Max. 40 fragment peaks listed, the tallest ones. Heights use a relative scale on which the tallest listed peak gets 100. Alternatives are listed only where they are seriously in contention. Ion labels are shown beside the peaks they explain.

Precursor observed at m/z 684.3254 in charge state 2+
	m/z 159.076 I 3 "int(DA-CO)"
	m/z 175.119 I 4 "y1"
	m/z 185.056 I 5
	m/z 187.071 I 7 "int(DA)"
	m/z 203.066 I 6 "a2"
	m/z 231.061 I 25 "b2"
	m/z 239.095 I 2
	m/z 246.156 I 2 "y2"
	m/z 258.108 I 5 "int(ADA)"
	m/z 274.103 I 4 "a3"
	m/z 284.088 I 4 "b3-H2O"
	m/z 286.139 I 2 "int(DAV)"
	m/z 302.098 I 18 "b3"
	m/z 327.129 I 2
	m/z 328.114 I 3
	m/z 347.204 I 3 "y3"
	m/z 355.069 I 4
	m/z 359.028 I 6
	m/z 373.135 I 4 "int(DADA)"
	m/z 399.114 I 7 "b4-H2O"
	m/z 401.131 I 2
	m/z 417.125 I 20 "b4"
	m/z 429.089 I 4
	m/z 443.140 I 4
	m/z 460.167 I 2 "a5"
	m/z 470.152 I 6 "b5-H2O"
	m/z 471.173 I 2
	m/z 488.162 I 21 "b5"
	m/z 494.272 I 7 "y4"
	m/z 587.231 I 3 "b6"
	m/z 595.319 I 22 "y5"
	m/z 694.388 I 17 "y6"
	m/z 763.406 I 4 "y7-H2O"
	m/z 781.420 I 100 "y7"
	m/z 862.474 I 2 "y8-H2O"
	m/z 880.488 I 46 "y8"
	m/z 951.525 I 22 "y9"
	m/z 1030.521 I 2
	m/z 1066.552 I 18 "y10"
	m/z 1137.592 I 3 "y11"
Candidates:
1. DDADAVSVTFTAR 0.99
Explained intensity: 91%; Bonds covered: 11 of 12; Species: Candidatus Nitrosocaldus

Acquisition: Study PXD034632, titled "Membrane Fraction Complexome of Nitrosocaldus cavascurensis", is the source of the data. Sample: Candidatus Nitrosocaldus cavascurensis. Membranes isolated by ultracentrifugation, solubilized with DDM, separated on 3-12% blue-native PAGE; bands excised, reduced, alkylated, trypsin digested, StageTip desalted; nanoLC (UltiMate 3000) Q Exactive HF-X, HCD, label-free. The digestion used trypsin. These are deconvoluted peaks, so an ion of higher charge, the precursor included, can appear at its 1+ m/z.